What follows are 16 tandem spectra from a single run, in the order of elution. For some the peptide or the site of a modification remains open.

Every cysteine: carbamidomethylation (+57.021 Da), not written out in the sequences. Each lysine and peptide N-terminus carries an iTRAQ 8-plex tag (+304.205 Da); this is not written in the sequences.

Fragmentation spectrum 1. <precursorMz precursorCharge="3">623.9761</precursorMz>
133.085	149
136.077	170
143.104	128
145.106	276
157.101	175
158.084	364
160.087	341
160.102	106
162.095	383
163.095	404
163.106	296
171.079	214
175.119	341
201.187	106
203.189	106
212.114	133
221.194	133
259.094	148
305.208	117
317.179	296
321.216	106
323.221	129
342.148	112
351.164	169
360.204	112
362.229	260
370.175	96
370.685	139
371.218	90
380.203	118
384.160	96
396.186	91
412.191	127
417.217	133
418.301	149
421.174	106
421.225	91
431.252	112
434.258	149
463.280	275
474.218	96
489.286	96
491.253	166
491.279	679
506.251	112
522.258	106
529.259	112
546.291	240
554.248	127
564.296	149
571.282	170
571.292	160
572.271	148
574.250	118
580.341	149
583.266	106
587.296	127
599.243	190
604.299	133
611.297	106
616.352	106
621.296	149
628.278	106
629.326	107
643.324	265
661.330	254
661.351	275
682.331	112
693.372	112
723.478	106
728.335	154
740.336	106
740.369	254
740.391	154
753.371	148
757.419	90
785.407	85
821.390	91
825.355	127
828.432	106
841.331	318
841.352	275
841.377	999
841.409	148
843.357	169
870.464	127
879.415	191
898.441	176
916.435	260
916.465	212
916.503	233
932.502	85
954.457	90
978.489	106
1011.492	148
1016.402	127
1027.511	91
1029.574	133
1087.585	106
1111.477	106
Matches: unknown

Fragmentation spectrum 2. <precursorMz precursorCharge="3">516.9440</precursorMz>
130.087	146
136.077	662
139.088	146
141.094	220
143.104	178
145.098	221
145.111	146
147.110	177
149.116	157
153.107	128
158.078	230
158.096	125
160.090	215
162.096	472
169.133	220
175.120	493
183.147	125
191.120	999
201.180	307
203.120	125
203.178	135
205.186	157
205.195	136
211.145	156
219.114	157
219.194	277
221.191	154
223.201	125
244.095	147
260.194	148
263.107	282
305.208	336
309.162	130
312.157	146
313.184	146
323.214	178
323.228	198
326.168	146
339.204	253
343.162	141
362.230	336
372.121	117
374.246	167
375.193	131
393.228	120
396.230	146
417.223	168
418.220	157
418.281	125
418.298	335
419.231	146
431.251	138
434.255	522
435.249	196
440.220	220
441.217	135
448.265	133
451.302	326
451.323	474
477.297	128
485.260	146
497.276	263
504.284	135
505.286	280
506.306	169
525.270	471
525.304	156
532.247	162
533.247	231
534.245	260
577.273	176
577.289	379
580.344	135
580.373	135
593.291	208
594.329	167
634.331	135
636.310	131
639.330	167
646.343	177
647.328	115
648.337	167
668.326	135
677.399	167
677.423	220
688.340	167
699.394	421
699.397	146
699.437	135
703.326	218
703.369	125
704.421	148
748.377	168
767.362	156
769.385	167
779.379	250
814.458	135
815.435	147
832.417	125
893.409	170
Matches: unknown

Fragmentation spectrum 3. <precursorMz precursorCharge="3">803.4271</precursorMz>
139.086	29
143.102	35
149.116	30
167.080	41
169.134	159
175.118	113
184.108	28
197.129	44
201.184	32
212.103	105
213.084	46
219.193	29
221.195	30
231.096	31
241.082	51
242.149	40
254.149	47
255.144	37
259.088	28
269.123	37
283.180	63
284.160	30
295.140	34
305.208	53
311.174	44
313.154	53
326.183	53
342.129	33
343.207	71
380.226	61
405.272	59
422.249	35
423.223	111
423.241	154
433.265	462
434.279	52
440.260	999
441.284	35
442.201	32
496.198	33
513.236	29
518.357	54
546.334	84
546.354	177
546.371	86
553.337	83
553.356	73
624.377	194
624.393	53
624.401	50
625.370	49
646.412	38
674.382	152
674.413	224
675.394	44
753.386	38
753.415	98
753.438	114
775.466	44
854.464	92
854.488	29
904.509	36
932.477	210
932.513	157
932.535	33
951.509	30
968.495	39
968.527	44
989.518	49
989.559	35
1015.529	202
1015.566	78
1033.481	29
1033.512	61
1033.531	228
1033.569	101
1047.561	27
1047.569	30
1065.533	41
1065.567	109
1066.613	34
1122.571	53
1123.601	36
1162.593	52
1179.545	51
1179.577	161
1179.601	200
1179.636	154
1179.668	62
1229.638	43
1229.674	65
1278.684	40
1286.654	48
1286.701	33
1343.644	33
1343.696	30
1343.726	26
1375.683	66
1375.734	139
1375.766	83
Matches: no confident match

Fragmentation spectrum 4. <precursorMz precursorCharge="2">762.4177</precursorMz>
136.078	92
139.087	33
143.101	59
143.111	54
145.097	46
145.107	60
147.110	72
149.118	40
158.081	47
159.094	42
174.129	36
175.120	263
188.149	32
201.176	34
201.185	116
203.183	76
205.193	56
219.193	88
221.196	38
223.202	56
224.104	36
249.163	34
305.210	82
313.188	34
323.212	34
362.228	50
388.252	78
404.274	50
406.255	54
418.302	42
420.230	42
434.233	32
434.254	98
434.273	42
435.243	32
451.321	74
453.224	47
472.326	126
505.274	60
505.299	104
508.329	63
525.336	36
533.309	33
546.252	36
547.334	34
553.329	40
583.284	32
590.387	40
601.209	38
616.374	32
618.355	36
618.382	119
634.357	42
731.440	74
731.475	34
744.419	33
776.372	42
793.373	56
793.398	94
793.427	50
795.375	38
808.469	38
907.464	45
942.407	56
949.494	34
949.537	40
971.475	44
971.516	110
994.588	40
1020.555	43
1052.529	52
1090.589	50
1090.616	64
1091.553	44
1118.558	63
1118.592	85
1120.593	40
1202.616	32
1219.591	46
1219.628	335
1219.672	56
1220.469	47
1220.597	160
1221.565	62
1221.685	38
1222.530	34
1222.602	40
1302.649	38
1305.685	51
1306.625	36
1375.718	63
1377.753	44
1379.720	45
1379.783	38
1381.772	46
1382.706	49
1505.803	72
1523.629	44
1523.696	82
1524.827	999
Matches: {"EAIIPGSVYDR": "doubtful, 30%", "TFPSAEDVVVR": "doubtful, 10%"}
Different peptides fit this precursor.
Assigned peaks for the leading candidate: y1 at 175.120; y7 at 793.373; y10 at 1090.589; b1 at 434.254; b2 at 505.299; b3 at 618.382; b4 at 731.475; y7-NH3 at 776.372; a1 at 406.255; a3 at 590.387; imm(Y) at 136.078

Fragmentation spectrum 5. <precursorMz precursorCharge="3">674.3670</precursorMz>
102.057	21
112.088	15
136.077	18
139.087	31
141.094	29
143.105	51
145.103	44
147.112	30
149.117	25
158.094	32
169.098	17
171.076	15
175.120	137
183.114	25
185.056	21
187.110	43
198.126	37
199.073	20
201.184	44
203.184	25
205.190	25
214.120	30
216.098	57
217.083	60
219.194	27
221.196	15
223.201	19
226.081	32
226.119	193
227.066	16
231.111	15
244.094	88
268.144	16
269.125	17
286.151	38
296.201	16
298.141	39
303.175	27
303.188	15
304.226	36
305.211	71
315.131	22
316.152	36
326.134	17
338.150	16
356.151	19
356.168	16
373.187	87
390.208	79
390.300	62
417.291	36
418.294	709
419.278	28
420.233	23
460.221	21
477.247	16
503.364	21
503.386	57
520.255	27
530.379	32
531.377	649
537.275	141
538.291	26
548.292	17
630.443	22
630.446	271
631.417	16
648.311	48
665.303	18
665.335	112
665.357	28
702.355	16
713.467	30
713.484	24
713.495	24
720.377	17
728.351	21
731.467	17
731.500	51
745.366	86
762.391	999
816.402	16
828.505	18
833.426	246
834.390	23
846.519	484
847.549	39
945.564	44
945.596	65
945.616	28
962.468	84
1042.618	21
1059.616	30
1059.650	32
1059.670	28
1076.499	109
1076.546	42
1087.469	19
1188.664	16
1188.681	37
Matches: {"LIVTDVNEAPQFSQR": "confident, 99%"}
Backbone bonds with an ion: 14 of 14
Assigned peaks: y1 at 175.120; y2 at 303.175; y3 at 390.208; y4 at 537.275; y5 at 665.335; y6 at 762.391; y7 at 833.426; y8 at 962.468; y9 at 1076.499; b1 at 418.294; b2 at 531.377; b3 at 630.446; b4 at 731.500; b5 at 846.519; b6 at 945.596; b7 at 1059.650; b8 at 1188.681; y1-NH3 at 158.094; y2-NH3 at 286.151; y3-NH3 at 373.187; y4-NH3 at 520.255; y5-NH3 at 648.311; y6-NH3 at 745.366; y7-NH3 at 816.402; b4-H2O at 713.484; b5-H2O at 828.505; b7-NH3 at 1042.618; a1 at 390.300; a2 at 503.386; int(AP) at 169.098; int(VN) at 214.120; int(SQ) at 216.098; int(TD) at 217.083; int(NE-H2O) at 226.081; int(PQ) at 226.119; int(NE) at 244.094; int(EAP) at 298.141; int(NEA) at 315.131; int(VTD) at 316.152; int(PQFS) at 460.221; imm(R-NH3) at 112.088; cleaved tag at 305.211

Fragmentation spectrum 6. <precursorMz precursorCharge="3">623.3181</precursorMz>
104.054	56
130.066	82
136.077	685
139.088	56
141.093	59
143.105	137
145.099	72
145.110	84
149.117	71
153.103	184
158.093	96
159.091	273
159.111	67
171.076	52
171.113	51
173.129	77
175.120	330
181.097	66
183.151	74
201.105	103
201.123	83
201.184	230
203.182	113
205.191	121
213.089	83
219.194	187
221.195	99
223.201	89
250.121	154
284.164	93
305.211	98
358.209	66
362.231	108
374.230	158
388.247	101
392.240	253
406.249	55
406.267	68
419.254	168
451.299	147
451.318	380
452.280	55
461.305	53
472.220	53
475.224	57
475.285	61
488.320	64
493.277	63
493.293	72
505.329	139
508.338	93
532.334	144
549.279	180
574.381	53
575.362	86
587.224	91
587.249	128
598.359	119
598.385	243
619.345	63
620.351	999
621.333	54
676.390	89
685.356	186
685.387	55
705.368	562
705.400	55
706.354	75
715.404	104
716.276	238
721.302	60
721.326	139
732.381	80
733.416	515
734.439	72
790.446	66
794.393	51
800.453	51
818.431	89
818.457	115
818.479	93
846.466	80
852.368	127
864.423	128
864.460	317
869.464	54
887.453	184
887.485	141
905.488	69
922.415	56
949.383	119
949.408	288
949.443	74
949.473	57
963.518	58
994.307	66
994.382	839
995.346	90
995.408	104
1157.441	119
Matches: none found

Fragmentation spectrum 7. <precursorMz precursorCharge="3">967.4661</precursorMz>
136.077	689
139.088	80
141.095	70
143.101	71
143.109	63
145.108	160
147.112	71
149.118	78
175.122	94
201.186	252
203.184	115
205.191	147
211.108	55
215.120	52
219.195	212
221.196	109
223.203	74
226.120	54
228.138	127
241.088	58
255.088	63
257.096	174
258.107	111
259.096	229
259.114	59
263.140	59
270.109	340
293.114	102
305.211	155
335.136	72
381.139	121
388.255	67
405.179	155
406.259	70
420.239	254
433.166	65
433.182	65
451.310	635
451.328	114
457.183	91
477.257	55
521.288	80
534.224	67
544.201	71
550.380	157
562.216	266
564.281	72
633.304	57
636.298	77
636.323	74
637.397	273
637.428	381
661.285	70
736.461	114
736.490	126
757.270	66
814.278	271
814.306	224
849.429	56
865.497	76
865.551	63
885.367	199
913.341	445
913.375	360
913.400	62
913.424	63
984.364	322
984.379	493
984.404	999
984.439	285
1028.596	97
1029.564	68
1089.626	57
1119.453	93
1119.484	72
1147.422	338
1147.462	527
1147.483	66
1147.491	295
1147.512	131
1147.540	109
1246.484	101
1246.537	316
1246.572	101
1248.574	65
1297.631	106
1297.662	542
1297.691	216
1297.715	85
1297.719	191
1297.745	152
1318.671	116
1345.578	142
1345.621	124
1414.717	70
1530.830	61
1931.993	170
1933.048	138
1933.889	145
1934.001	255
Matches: unassigned

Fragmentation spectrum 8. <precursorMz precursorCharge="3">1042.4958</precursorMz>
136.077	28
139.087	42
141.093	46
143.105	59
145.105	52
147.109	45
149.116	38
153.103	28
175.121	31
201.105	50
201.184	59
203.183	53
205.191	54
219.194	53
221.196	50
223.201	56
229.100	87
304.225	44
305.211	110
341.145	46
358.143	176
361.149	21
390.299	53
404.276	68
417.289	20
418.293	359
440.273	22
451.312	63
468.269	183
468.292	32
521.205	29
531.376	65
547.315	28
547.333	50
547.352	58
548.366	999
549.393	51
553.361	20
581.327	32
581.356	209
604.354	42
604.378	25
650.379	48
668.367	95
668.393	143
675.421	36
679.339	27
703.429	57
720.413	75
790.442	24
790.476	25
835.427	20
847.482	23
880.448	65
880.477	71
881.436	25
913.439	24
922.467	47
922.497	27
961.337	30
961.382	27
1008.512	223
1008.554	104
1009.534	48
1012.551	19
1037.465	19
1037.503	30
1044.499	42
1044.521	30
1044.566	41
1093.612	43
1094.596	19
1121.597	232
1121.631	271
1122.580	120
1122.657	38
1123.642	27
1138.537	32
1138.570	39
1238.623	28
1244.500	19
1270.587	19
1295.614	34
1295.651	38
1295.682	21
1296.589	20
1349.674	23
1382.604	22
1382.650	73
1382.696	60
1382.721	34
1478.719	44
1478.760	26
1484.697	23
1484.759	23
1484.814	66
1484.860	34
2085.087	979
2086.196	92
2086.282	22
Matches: {"YISPDQLPMEYGGTMTDSDGDPK": "confident, 99%"}
Backbone bonds with an ion: 16 of 22
Assigned peaks: y1 at 451.312; y2 at 548.366; y4 at 720.413; y5 at 835.427; y6 at 922.467; y7 at 1037.503; y8 at 1138.537; y12 at 1484.697; b1 at 468.269; b2 at 581.356; b3 at 668.393; b5 at 880.477; b6 at 1008.512; b7 at 1121.631; b9 at 1349.674; b10 at 1478.760; b3-H2O at 650.379; a1 at 440.273; a2 at 553.361; a7 at 1093.612; int(PDQ) at 341.145; int(PME) at 358.143; int(PMEY) at 521.205; imm(Y) at 136.077; cleaved tag at 305.211

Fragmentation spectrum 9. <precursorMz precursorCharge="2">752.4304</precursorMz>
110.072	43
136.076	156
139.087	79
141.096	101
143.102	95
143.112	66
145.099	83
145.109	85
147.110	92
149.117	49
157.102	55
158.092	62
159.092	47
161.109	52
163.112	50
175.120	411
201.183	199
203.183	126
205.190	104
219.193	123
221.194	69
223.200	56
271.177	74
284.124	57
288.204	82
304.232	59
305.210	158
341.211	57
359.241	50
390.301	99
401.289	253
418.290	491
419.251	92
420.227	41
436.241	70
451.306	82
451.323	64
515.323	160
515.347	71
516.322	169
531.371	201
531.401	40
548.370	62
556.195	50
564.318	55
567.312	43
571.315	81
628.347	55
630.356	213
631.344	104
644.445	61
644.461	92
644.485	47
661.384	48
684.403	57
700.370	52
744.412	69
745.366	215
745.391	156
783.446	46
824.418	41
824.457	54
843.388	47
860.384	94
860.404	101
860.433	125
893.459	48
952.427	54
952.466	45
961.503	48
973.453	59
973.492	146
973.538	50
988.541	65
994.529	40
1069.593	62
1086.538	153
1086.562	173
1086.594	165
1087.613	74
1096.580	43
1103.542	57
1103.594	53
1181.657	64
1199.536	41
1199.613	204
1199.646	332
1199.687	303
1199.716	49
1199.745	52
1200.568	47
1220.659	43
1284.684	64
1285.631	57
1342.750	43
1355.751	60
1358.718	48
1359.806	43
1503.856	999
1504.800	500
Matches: unidentified

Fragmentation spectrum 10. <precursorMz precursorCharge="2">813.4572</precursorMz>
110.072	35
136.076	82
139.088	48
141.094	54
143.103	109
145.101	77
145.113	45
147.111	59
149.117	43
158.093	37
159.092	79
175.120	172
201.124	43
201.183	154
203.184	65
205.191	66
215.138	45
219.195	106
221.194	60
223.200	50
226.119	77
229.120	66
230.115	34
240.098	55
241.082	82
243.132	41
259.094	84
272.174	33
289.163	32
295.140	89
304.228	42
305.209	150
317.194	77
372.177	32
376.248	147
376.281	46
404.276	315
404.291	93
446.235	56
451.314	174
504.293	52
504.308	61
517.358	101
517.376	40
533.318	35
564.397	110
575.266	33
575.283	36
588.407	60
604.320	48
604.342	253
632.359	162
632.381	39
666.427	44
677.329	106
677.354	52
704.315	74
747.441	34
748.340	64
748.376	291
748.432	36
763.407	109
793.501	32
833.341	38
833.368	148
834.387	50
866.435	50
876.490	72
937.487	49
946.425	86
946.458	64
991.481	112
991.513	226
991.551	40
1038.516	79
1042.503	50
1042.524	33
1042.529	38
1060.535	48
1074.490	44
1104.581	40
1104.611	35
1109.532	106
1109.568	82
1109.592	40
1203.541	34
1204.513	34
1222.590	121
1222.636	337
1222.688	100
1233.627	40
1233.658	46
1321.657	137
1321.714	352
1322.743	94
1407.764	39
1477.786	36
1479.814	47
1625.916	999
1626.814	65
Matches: no reliable match

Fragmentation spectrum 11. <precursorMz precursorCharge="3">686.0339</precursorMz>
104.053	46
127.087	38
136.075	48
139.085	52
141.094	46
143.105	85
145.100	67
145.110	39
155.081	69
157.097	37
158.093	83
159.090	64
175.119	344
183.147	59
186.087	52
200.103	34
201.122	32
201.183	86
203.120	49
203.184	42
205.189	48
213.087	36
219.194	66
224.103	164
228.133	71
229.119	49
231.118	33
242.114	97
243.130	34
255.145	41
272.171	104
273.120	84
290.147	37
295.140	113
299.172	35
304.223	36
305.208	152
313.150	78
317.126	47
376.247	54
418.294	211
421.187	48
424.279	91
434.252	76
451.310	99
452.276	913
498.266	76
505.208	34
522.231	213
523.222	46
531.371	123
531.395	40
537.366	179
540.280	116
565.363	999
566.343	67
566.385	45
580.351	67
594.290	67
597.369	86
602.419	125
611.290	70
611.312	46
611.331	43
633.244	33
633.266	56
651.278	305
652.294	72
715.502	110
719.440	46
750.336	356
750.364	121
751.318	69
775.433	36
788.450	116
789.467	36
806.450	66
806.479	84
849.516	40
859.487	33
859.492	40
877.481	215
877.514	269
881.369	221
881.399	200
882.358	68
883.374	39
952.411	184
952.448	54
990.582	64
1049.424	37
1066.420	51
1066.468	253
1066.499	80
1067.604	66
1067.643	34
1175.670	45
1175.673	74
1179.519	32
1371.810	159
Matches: no confident match

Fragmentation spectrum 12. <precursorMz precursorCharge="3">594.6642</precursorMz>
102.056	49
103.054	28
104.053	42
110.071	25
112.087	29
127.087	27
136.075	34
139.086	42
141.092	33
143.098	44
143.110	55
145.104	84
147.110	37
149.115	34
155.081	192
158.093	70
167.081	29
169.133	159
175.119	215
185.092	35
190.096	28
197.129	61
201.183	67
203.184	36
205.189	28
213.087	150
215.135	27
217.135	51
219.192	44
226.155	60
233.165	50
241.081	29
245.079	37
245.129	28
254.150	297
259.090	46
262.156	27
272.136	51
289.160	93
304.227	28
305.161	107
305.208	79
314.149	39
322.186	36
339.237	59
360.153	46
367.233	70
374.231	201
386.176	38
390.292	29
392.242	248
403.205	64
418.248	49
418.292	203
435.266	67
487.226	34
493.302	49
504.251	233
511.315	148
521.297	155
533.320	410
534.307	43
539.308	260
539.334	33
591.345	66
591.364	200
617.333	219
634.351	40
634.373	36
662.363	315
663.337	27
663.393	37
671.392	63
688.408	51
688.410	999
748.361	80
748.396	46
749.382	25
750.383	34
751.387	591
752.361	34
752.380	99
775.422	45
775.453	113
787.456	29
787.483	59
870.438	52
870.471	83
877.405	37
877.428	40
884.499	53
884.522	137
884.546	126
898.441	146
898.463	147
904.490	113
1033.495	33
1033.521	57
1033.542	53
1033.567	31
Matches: unassigned

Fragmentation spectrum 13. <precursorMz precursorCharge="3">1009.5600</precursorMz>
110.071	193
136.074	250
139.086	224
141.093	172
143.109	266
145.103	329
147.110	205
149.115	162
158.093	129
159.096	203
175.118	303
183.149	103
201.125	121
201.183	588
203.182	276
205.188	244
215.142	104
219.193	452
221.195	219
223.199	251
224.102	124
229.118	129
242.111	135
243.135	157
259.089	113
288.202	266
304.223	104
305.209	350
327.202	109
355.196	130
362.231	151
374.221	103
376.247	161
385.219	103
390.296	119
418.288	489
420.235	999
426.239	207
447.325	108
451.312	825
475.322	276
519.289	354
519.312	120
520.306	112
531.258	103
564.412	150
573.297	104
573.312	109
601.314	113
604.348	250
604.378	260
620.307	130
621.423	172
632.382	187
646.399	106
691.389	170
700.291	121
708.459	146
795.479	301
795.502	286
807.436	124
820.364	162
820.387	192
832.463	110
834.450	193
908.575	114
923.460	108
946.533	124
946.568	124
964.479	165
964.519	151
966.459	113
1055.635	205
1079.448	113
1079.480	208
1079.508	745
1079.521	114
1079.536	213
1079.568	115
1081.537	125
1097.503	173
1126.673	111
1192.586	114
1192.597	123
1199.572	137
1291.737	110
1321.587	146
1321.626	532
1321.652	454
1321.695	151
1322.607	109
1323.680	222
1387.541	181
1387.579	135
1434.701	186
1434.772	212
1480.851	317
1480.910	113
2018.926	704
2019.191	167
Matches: no confident match

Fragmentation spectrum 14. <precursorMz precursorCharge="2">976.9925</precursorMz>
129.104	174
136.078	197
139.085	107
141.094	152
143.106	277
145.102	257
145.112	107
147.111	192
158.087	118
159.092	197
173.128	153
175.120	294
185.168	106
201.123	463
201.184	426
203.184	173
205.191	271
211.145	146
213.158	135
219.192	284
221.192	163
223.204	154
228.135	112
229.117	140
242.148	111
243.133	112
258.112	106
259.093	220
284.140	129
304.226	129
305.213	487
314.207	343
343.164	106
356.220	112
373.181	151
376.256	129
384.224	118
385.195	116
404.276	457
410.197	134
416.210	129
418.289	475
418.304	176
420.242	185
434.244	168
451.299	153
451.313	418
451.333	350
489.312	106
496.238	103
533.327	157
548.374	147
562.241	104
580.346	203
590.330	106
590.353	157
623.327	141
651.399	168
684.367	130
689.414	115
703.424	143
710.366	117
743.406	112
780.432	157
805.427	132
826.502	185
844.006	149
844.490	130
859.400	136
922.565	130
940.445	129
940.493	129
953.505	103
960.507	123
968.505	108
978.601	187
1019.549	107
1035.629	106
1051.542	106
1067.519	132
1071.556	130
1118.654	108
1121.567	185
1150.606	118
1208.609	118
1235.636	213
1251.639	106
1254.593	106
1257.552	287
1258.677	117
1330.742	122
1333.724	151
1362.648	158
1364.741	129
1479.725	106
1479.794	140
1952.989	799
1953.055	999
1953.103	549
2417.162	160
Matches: unassigned

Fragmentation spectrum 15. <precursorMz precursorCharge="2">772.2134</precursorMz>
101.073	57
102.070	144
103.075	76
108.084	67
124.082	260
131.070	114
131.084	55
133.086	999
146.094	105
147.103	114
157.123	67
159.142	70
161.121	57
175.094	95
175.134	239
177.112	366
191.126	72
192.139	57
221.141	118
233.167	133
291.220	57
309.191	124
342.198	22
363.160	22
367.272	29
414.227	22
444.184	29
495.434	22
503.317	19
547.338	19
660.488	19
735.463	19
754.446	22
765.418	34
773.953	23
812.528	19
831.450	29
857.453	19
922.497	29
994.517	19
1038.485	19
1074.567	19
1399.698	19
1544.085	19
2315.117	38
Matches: no confident match

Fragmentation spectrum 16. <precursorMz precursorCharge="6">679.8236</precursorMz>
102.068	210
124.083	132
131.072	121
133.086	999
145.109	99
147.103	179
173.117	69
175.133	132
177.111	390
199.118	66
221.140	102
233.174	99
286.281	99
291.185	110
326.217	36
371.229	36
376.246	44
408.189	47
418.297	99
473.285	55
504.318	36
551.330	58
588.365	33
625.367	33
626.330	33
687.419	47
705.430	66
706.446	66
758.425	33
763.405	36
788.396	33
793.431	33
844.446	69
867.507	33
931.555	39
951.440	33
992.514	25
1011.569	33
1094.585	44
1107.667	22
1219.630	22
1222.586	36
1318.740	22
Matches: unknown

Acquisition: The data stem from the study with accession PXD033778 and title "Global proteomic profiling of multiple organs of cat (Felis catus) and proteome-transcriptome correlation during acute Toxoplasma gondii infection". Species sampled: Felis catus. Conditions of this sample: time: 7 days post-infection. Proteins were cut into peptides with trypsin. The measurements were made on TripleTOF 5600.